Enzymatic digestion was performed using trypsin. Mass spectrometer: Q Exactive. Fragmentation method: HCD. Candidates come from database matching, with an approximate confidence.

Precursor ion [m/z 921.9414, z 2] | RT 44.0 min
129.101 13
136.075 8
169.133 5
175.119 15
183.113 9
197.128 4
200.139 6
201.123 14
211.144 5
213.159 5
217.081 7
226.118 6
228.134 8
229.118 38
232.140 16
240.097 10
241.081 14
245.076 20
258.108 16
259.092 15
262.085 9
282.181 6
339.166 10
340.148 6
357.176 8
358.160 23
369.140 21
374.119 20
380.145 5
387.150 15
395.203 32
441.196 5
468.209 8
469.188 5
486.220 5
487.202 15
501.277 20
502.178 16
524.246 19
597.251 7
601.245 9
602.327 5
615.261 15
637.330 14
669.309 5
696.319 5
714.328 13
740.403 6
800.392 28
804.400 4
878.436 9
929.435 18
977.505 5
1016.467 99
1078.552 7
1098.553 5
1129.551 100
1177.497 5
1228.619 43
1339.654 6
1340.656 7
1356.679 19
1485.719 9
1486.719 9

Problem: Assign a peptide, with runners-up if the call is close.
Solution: LDEEQVISEYLEYGR
Probability: 0.99

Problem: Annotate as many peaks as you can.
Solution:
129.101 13 unknown
136.075 8 Imm-Y
169.133 5 unknown
175.119 15 y1
183.113 9 unknown
197.128 4 unknown
200.139 6 internal QV-CO
201.123 14 a2
211.144 5 unknown
213.159 5 internal VI
217.081 7 internal SE
226.118 6 unknown
228.134 8 internal QV
229.118 38 b2
232.140 16 y2
240.097 10 internal EQ-H2O
241.081 14 internal EE-H2O
245.076 20 internal DE
258.108 16 internal EQ
259.092 15 internal EE
262.085 9 unknown
282.181 6 unknown
339.166 10 internal EQV-H2O
340.148 6 b3-H2O
357.176 8 internal EQV
358.160 23 b3
369.140 21 internal EEQ-H2O
374.119 20 internal DEE
380.145 5 internal SEY
387.150 15 internal EEQ
395.203 32 y3
441.196 5 unknown
468.209 8 unknown
469.188 5 b4-H2O
486.220 5 internal EEQV
487.202 15 b4
501.277 20 unknown
502.178 16 internal DEEQ
524.246 19 y4
597.251 7 b5-H2O
601.245 9 unknown
602.327 5 unknown
615.261 15 b5
637.330 14 y5
669.309 5 unknown
696.319 5 b6-H2O
714.328 13 b6
740.403 6 unknown
800.392 28 y6
804.400 4 unknown
878.436 9 unknown
929.435 18 y7
977.505 5 unknown
1016.467 99 y8
1078.552 7 unknown
1098.553 5 unknown
1129.551 100 y9
1177.497 5 unknown
1228.619 43 y10
1339.654 6 y11-NH3
1340.656 7 y11-NH3 M+1
1356.679 19 y11
1485.719 9 y12
1486.719 9 y12 M+1

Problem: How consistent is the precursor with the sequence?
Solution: Referenced to the computed m/z of 921.9414, the error is 0.0 ppm.

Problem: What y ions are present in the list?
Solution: y1, y2, y3, y4, y5, y6, y7, y8, y9, y10, y11 and y12.